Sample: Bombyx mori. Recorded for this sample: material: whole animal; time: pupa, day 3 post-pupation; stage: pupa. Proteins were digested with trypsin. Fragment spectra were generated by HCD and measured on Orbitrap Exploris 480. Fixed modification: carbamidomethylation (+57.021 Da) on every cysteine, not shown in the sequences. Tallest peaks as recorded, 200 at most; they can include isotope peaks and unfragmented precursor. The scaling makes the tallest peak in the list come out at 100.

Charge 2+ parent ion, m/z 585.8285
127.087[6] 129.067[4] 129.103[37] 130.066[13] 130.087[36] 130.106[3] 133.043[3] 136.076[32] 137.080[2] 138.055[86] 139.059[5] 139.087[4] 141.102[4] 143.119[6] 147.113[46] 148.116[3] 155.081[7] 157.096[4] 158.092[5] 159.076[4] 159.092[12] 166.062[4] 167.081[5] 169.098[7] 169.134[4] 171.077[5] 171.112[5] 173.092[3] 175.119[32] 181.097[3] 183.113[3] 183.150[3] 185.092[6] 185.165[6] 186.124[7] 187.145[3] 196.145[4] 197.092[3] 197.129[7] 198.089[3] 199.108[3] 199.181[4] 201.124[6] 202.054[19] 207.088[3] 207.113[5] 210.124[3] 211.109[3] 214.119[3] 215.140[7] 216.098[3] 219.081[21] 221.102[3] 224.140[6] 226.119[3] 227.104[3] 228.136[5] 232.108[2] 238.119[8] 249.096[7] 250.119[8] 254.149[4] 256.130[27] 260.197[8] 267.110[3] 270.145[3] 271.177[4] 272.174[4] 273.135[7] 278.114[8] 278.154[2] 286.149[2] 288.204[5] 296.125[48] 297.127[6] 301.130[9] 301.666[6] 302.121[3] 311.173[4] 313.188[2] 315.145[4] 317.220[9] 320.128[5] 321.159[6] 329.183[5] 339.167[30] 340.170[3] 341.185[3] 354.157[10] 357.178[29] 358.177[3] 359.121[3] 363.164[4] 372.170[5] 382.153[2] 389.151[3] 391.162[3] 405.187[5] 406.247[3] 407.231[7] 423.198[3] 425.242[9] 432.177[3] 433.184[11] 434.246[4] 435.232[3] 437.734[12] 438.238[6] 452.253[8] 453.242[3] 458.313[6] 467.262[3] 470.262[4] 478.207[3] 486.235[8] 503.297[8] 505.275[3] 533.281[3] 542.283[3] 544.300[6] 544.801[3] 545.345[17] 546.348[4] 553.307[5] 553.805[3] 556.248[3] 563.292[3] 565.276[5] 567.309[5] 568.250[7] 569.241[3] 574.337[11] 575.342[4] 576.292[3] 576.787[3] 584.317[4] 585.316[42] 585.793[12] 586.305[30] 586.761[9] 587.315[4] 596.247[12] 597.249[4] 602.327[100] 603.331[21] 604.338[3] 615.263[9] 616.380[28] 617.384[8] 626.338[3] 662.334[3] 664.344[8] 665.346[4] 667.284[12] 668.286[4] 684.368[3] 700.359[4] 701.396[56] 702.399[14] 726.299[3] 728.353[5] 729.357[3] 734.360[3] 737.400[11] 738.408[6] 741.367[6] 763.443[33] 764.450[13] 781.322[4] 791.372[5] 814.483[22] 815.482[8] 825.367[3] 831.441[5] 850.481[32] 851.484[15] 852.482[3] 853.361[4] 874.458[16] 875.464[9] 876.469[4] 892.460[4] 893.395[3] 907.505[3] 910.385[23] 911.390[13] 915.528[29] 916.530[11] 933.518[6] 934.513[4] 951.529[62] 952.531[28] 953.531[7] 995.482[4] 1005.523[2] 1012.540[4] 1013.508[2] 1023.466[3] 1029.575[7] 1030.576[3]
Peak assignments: 175.12 [y1]; 505.28 [y5]; 602.33 [y6]; 301.67 [y6^2]; 701.40 [y7]; 814.48 [y8]; 915.53 [y9]; 1029.58 [y10]; 256.13 [b2]; 357.18 [b3]; 470.26 [b4]; 158.09 [y1-NH3]; 684.37 [y7-NH3]; 1012.54 [y10-NH3]; 238.12 [b2-H2O]; 339.17 [b3-H2O]; 452.25 [b4-H2O]; 228.14 [a2]; 329.18 [a3]; 270.15 [int. PTA]; 341.19 [int. PTAA]; 340.17 [b3-H2O M+1]; 603.33 [y6 M+1]; 604.34 [y6 M+2]; 702.40 [y7 M+1]; 815.48 [y8 M+1]; 916.53 [y9 M+1]; 1030.58 [y10 M+1]
Best match: [Acetyl]-VNTIVPTAASR
Probability: 85%
Matched intensity: 24%; Bond coverage: 7 of 10; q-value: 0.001; Source protein: Peroxisomal multifunctional enzyme type 2 (101745499, A0A8R2AN00); Position in protein: 187-197; Observed mass: 1169.642 Da; Stretches of unproven order: T7-S10